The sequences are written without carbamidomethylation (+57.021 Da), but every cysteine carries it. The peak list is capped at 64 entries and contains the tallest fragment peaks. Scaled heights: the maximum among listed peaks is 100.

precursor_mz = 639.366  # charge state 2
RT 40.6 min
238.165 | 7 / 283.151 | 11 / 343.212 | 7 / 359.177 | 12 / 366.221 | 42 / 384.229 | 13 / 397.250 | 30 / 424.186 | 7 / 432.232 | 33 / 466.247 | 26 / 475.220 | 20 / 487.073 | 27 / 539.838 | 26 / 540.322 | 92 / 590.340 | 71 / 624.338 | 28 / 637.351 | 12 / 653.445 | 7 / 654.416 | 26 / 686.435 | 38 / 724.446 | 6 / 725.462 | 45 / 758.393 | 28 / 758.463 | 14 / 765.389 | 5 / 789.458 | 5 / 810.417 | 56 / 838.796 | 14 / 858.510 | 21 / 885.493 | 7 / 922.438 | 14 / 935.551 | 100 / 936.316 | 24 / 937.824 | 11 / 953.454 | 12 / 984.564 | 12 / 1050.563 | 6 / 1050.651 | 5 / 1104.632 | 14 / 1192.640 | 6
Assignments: 540.322 = y4, 724.446 = y6 +AI, 935.551 = y8 +PN, 1050.563 = y9 +D, 885.493 = b8, 984.564 = b9 +V
Peptide matches: {"VKDPNAIFVFK": "very high, 99%"}
Molecular formula: C62H96N14O15
Matched intensity: 24%
Cleavages seen: 6 of 10
Order taken from the database: V1-K2, P4-N5, A6-I7, F10-K11

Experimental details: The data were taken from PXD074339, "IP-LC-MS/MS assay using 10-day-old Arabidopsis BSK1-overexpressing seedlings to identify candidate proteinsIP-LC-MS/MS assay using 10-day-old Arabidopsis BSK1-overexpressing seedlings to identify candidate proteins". Origin (species): Arabidopsis thaliana. The sample: material: seedlings; time: 10 days; extract: anti-GFP immunoprecipitation. Proteins were digested with trypsin. The measurements used timsTOF Pro as the mass spectrometer and CID for fragmentation.